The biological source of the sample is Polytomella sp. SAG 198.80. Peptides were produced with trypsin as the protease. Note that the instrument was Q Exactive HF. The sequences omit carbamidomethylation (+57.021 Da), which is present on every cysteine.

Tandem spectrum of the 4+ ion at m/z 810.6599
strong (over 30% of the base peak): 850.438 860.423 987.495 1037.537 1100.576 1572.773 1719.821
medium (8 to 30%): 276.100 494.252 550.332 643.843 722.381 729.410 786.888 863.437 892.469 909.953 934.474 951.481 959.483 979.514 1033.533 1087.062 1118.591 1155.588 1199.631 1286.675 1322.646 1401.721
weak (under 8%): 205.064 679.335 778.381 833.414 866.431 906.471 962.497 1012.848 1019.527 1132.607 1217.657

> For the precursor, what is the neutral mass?
That works out to 3238.610 Da: (m/z − 1.00728) × 4.

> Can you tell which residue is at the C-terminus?
Arginine, symbol R.

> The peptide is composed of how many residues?
30 residues long.

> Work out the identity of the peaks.
550.332 [y4] | 722.381 [y6 +GD] | 850.438 [y7 +Q] | 987.495 [y8 +H] | 494.252 [y8 2+] | 1100.576 [y9 +I] | 1199.631 [y10 +V] | 1286.675 [y11 +S] | 643.843 [y11 2+] | 1401.721 [y12 +D] | 1572.773 [y14 +GN] | 786.888 [y14 2+] | 1719.821 [y15 +F] | 860.423 [y15 2+] | 909.953 [y16 2+ +V] | 959.483 [y17 2+ +V] | 1037.537 [y19 2+ +GV] | 1087.062 [y20 2+ +V] | 1155.588 [y21 2+ +H] | 205.064 [b2 +GM(ox)] | 276.100 [b3 +A] | 1322.646 [b13] | 833.414 [y7-NH3] | 778.381 [y14-NH3 2+] | 866.431 [b9-CH4SO]

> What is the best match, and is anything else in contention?
GM(ox)ALNLQADHVGVVVFGNDSVIHQGDLVYR
How sure: 0.99

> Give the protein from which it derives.
ATP synthase subunit alpha (PPAR00522_LOCUS16928, A0A7S0V9Y1, Polytomella parva), residues 117 to 146.

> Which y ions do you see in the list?
y4, y6, y7, y8, y9, y10, y11, y12, y14, y15, y16, y17, y19, y20 and y21.

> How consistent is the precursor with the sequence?
The mass error is -2.7 ppm, as the calculated m/z is 810.6621.

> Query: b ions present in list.
b2, b3 and b13.